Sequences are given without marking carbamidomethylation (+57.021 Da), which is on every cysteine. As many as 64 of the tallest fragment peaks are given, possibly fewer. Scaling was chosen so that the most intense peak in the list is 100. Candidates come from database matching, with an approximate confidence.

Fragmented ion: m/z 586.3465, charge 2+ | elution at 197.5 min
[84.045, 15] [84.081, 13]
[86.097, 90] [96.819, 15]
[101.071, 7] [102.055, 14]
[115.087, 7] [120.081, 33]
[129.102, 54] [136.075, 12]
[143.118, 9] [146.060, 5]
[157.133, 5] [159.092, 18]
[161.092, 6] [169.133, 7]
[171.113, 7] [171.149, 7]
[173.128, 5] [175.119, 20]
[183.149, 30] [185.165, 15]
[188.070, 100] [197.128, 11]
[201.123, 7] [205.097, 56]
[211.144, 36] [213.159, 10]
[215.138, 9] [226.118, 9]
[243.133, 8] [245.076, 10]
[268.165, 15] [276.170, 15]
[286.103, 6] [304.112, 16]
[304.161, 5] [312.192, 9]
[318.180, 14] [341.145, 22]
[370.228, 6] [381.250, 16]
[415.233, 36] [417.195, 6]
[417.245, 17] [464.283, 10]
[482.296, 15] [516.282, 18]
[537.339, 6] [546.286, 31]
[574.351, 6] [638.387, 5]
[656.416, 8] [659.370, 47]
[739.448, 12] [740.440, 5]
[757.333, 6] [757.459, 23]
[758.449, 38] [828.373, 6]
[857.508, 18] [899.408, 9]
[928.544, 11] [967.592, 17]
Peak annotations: 205.10 y1, 318.18 y2, 415.23 y3, 516.28 y4, 276.17 b2, 656.42 b6, 757.46 b7, 967.59 b9, 739.45 b7-H2O, 740.44 b7-NH3, 370.23 b7-H2O²⁺, 268.17 int. PVA, 312.19 int. LTP, 381.25 int. PVAL, 482.30 int. PVALT, 84.08 Imm-K-NH3, 86.10 Imm-L/I, 120.08 Imm-F, 159.09 Imm-W
Candidate peptides:
  FKPVALTPLW (confidence 0.99)
Modified residues: none
Molecular formula: C60H90N12O12
Monoisotopic mass: 1170.6801 Da
Intensity explained: 37%
Cleavages seen: 5 of 9
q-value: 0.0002
Observed mass: 1170.678 Da
Residues whose order the peaks leave open: F1-K2, P3-L6

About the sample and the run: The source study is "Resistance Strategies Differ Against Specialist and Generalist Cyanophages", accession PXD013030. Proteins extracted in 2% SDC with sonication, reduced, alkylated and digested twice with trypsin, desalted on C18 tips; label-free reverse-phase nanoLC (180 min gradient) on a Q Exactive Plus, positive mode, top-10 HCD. Recorded for this sample: organism: Synechococcus; treatment: uninfected. The digestion used trypsin. Peptide fragmentation: HCD.